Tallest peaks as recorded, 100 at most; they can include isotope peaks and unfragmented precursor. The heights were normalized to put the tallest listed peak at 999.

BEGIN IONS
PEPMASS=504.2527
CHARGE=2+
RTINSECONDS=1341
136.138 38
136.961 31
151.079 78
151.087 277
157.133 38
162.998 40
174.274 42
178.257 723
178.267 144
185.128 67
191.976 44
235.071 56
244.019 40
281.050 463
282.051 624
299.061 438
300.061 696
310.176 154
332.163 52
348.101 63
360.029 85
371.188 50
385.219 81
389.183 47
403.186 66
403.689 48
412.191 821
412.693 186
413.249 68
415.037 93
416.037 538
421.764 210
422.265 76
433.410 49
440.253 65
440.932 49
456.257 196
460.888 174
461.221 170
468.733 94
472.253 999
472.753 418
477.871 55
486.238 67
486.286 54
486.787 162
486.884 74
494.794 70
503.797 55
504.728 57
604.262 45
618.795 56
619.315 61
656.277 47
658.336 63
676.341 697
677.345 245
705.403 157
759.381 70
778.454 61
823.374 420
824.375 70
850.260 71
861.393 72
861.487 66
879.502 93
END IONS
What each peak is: a2 at 157.133 | b2 at 185.128 | b3 at 332.163 | y3 at 385.219 | b4 at 389.183 | y7-H2O 2+ at 403.186 | y7-H2O 2+ iso1 at 403.689 | y7 2+ at 412.191 | y7 2+ iso1 at 412.693 | y4 at 456.257 | y8 2+ at 468.733 | parent-CH4SO 2+ at 472.253 | parent-CH4SO 2+ iso1 at 472.753 | y5 at 619.315 | y6-H2O at 658.336 | y6 at 676.341 | y6 iso1 at 677.345 | y7-CH4SO at 759.381 | y7 at 823.374 | y7 iso1 at 824.375 | b8 at 861.393
Match: ALM(ox)GYATHK
Probability: 0.99
Chemical formula: C44H70N12O13S
Precursor mass error: +0.2 ppm
Bond coverage: 7 of 8
Source protein: Interferon alpha-inducible protein 6 (IFI6, P09912)
Residues the ladder does not order: T7-H8

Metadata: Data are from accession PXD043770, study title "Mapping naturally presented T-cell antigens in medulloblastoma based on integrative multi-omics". The specimen is from Homo sapiens. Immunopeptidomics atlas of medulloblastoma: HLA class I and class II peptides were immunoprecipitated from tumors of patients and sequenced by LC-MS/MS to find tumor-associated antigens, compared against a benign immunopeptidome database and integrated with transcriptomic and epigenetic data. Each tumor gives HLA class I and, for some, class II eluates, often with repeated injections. Recorded for this sample: material: brain tumor tissue; clinical group: medulloblastoma; extract: HLA class I immunoprecipitation (W6/32). There was no protease digestion in this experiment. Instrument used: Orbitrap Fusion Lumos. Fragmentation used: CID.